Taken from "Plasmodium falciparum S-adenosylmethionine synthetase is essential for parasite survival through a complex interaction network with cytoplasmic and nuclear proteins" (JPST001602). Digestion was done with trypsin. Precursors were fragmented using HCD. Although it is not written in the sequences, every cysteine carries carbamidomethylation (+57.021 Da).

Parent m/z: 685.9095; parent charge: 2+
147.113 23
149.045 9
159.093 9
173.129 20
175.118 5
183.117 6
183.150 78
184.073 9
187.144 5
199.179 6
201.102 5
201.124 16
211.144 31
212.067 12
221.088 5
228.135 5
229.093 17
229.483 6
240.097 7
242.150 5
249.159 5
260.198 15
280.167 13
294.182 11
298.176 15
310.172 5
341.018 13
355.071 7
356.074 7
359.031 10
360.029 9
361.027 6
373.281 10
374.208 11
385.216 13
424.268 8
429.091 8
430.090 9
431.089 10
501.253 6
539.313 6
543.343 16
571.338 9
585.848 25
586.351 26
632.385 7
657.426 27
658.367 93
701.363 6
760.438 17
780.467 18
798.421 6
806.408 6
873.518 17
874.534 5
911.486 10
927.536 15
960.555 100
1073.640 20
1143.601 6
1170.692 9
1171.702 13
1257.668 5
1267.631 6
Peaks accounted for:
ion	m/z
y1+	147.113
a2+	173.129
b2+	201.124
y2+	260.198
b3-H2O+	280.167
b3+	298.176
y3+	373.281
LQCV internal	501.253
y10++	585.848
y10++ isotope	586.351
y5+	632.385
y6+	760.438
y7+	873.518
y8+	960.555
y9+	1073.640
y10+	1170.692
y10+ isotope	1171.702
First choice: LSPISLQCVLLK
Reliability: confident
Monoisotopic mass: 1369.8003 Da
Bond coverage: 9 of 11